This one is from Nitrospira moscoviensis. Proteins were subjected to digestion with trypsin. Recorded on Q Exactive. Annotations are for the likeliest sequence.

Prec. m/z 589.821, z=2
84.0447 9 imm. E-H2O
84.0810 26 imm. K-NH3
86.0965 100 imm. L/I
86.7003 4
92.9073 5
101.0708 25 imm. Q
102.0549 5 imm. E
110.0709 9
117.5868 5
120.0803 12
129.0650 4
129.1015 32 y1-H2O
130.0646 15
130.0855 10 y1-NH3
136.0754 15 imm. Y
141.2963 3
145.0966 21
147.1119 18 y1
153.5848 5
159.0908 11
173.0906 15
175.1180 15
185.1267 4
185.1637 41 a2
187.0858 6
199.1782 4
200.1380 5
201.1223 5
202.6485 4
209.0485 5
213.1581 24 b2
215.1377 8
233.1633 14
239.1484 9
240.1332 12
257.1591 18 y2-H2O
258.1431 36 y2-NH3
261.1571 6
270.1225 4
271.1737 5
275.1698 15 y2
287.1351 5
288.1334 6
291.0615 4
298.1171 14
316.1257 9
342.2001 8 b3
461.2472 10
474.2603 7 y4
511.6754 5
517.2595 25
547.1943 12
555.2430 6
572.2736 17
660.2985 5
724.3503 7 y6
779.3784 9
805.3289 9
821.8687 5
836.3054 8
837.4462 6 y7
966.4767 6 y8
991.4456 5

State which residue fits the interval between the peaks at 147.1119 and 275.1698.
Gap: 128.0579 | Match: glutamine (Q) | Residue mass: 128.0586

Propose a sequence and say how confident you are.
IVEISYAQQK
ID confidence: firm